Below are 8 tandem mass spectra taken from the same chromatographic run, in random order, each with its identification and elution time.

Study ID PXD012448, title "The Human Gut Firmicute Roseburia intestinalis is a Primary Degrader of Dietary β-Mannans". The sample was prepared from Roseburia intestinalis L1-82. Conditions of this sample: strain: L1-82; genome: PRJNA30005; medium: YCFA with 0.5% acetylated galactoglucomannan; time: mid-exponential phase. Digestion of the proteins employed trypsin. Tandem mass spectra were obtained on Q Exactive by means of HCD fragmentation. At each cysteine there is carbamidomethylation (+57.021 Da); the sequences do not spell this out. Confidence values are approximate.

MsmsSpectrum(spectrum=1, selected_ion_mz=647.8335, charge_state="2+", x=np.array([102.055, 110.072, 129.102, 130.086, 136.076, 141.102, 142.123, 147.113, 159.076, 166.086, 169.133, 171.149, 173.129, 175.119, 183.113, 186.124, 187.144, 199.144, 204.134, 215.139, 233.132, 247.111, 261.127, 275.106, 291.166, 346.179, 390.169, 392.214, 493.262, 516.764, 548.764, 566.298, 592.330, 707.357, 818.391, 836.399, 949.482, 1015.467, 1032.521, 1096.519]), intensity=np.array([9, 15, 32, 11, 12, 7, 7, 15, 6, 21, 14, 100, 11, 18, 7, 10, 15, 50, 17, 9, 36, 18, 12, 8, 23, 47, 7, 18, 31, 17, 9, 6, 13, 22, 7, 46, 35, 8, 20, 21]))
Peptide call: VVM(+15.99)IEDVTTSGK
Posterior probability: 0.99
Other possibilities: none
Labelled peaks: 102.055 = immonium E, 129.102 = y1-H2O, 130.086 = y1-NH3, 147.113 = y1, 171.149 = a2, 186.124 = y2-H2O, 199.144 = b2, 204.134 = y2, 233.132 = internal M(+15.99)I-CO, 247.111 = internal VM(+15.99), 261.127 = internal M(+15.99)I, 291.166 = y3, 346.179 = b3, 390.169 = internal M(+15.99)IE, 392.214 = y4, 493.262 = y5, 516.764 = y10-CH4SO++, 548.764 = y10++, 592.330 = y6, 707.357 = y7, 818.391 = y8-H2O, 836.399 = y8, 949.482 = y9, 1032.521 = y10-CH4SO, 1096.519 = y10
Recorded at 20.8 min

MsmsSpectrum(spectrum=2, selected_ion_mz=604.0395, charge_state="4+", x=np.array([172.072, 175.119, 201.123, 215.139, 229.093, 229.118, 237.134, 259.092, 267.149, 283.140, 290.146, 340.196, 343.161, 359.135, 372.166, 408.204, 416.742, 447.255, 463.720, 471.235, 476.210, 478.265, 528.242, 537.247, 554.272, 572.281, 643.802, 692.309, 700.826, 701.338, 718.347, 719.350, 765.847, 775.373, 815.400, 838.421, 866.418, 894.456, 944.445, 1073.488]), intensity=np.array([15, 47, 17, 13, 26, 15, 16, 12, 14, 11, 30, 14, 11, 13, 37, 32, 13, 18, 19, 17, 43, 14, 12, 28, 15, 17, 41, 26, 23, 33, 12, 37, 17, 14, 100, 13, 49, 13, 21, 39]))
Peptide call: YAHVTFFFNGGVEEPNKGEDR
Posterior probability: 0.99
Other possibilities: none
Labelled peaks: 172.072 = internal NG, 175.119 = y1, 201.123 = internal VT, 229.093 = internal NGG, 229.118 = internal VE, 237.134 = internal HV, 259.092 = internal EE, 290.146 = y2, 340.196 = internal PNK, 343.161 = internal GGVE, 372.166 = b3, 408.204 = y7++, 463.720 = y8-H2O++, 471.235 = b4, 476.210 = y4, 528.242 = y9-H2O++, 537.247 = y9++, 554.272 = b5-H2O, 572.281 = b5, 643.802 = y12++, 692.309 = y13-NH3++, 700.826 = y13++, 701.338 = b6-H2O, 718.347 = y6, 719.350 = b6, 765.847 = y14-NH3++, 815.400 = y7, 838.421 = a7, 866.418 = b7, 944.445 = y8, 1073.488 = y9
Recorded at 28.9 min

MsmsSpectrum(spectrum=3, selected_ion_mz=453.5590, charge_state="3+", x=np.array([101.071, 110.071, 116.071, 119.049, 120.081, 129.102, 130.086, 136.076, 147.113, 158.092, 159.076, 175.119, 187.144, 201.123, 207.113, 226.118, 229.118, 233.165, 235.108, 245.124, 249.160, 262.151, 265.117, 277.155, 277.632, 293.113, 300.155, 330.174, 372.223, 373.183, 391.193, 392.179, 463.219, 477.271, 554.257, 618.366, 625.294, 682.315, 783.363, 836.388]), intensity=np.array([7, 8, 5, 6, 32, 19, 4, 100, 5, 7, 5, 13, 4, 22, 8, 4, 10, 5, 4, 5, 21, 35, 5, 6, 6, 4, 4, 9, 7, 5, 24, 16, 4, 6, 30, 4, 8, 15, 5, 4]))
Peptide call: YIDIATGAYESR
Posterior probability: 0.99
Other possibilities: none
Labelled peaks: 136.076 = immonium Y, 158.092 = y1-NH3, 159.076 = internal TG, 175.119 = y1, 201.123 = internal ID-CO, 207.113 = internal AY-CO, 229.118 = internal ID, 235.108 = internal AY, 245.124 = y2-NH3, 249.160 = a2, 262.151 = y2, 265.117 = internal YE-CO, 277.155 = b2, 277.632 = y4++, 293.113 = internal YE, 300.155 = internal DIA, 373.183 = y3-H2O, 391.193 = y3, 392.179 = b3, 554.257 = y4, 625.294 = y5, 682.315 = y6, 783.363 = y7, 836.388 = y8-H2O
Recorded at 27.1 min

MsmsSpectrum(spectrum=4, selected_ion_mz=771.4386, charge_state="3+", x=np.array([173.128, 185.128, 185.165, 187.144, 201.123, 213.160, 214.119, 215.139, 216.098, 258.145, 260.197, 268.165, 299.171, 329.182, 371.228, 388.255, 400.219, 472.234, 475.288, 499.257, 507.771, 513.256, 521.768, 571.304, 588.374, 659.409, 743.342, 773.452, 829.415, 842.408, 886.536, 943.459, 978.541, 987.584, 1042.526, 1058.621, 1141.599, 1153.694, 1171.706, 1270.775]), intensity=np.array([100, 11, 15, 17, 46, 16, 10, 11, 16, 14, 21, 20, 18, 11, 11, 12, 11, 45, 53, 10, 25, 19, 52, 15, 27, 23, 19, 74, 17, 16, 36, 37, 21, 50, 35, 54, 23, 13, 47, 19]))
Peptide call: SLGSNNKQNVVLATINALSQLK
Posterior probability: 0.99
Other possibilities: none
Labelled peaks: 173.128 = a2, 185.128 = internal LA, 185.165 = internal VL-CO, 187.144 = internal TI-CO, 201.123 = b2, 213.160 = internal VL, 214.119 = internal NV, 215.139 = internal TI, 216.098 = internal SQ, 258.145 = b3, 260.197 = y2, 299.171 = internal INA, 329.182 = internal TIN, 371.228 = y3-NH3, 388.255 = y3, 400.219 = internal ATIN, 472.234 = b9++, 475.288 = y4, 513.256 = b10-NH3++, 521.768 = b10++, 571.304 = b11++, 588.374 = y5, 659.409 = y6, 773.452 = y7, 829.415 = b8, 886.536 = y8, 943.459 = b9, 987.584 = y9, 1042.526 = b10, 1058.621 = y10, 1141.599 = b11, 1153.694 = y11-H2O, 1171.706 = y11, 1270.775 = y12
Recorded at 51.4 min

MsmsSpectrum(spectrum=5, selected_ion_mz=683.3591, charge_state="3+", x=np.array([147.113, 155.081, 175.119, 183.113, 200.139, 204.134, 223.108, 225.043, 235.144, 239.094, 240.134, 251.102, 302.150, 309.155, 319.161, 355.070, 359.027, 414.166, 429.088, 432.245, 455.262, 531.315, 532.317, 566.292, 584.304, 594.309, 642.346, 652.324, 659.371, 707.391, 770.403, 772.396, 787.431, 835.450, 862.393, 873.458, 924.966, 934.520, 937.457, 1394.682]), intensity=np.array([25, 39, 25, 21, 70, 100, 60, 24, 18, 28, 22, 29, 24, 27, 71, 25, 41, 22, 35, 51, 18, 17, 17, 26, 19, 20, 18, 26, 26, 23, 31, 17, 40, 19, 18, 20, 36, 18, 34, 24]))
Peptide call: AKPTQKEYDSIQQVLDGK
Posterior probability: 0.99
Other possibilities: none
Labelled peaks: 147.113 = y1, 183.113 = b2-NH3, 200.139 = b2, 204.134 = y2, 319.161 = y3, 432.245 = y4, 455.262 = internal KPTQ, 531.315 = y5, 584.304 = internal PTQKE, 642.346 = y6-NH3, 659.371 = y6, 770.403 = y7-NH3, 787.431 = y7, 924.966 = y16++, 1394.682 = y12
Recorded at 22.4 min

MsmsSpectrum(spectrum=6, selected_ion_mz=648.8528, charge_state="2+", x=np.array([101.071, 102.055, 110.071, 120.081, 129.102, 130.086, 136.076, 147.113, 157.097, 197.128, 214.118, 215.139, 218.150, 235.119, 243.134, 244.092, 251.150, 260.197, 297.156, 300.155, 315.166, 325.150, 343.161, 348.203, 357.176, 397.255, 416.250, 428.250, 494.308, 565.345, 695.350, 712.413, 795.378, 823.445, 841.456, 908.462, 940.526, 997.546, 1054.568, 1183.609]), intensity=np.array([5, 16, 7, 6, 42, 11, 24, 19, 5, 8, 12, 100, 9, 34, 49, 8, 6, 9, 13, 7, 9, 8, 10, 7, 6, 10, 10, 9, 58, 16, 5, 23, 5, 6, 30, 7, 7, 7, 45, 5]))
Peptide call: LEGGVEFAPHIK
Posterior probability: 0.99
Other possibilities: none
Labelled peaks: 102.055 = immonium E, 110.071 = immonium H, 120.081 = immonium F, 129.102 = y1-H2O, 130.086 = y1-NH3, 147.113 = y1, 157.097 = internal GV, 214.118 = internal GGV, 215.139 = a2, 235.119 = internal PH, 243.134 = b2, 244.092 = internal EGG, 251.150 = internal HI, 260.197 = y2, 300.155 = b3, 343.161 = internal EGGV, 348.203 = internal PHI, 357.176 = b4, 397.255 = y3, 494.308 = y4, 565.345 = y5, 712.413 = y6, 823.445 = y7-H2O, 841.456 = y7, 940.526 = y8, 997.546 = y9, 1054.568 = y10, 1183.609 = y11
Recorded at 23.0 min

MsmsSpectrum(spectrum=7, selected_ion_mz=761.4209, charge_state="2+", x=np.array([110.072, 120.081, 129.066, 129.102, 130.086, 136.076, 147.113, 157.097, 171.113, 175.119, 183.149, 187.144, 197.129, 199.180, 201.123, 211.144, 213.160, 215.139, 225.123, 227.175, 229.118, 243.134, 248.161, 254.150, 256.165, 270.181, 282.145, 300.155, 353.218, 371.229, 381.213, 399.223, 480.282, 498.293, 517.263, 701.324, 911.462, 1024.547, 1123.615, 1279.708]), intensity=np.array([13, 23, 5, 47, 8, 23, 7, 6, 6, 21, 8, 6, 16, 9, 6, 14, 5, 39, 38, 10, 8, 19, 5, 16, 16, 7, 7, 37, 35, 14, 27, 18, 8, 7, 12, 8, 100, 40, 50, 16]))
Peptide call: ELGVVLPISFYER
Posterior probability: 0.99
Other possibilities: none
Labelled peaks: 120.081 = immonium F, 129.102 = internal GV-CO, 136.076 = immonium Y, 157.097 = internal GV, 171.113 = internal LG, 175.119 = y1, 183.149 = internal LP-CO, 201.123 = internal IS, 211.144 = internal LP, 213.160 = internal VL, 215.139 = a2, 225.123 = b2-H2O, 243.134 = b2, 256.165 = internal GVV, 270.181 = internal LGV, 282.145 = b3-H2O, 300.155 = b3, 371.229 = a4, 381.213 = b4-H2O, 399.223 = b4, 480.282 = b5-H2O, 498.293 = b5, 701.324 = y5, 911.462 = y7, 1024.547 = y8, 1123.615 = y9, 1279.708 = y11
Recorded at 55.2 min

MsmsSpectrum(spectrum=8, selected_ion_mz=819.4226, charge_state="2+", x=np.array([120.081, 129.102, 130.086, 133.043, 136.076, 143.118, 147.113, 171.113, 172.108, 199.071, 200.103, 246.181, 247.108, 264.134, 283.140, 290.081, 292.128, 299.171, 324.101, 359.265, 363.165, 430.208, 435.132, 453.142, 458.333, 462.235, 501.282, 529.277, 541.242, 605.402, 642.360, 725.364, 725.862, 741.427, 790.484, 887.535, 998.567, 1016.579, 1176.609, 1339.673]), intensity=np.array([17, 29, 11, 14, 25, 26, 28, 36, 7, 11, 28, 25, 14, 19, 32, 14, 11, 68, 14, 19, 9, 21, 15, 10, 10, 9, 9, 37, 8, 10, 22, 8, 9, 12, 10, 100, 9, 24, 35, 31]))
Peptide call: VAQYCEPGQFVIVK
Posterior probability: 0.99
Other possibilities: none
Labelled peaks: 120.081 = immonium F, 129.102 = y1-H2O, 130.086 = y1-NH3, 133.043 = immonium C(cam), 136.076 = immonium Y, 143.118 = a2, 147.113 = y1, 171.113 = b2, 172.108 = internal AQ-CO, 200.103 = internal AQ, 246.181 = y2, 264.134 = internal QY-CO, 283.140 = internal PGQ, 290.081 = internal CE, 292.128 = internal QY, 299.171 = b3, 324.101 = internal YC, 359.265 = y3, 363.165 = internal AQY, 430.208 = internal PGQF, 435.132 = internal YCE-H2O, 453.142 = internal YCE, 458.333 = y4, 462.235 = b4, 529.277 = internal PGQFV, 605.402 = y5, 642.360 = internal PGQFVI, 725.364 = y12-H2O++, 725.862 = y12-NH3++, 790.484 = y7, 887.535 = y8, 998.567 = y9-H2O, 1016.579 = y9, 1176.609 = y10, 1339.673 = y11
Recorded at 33.2 min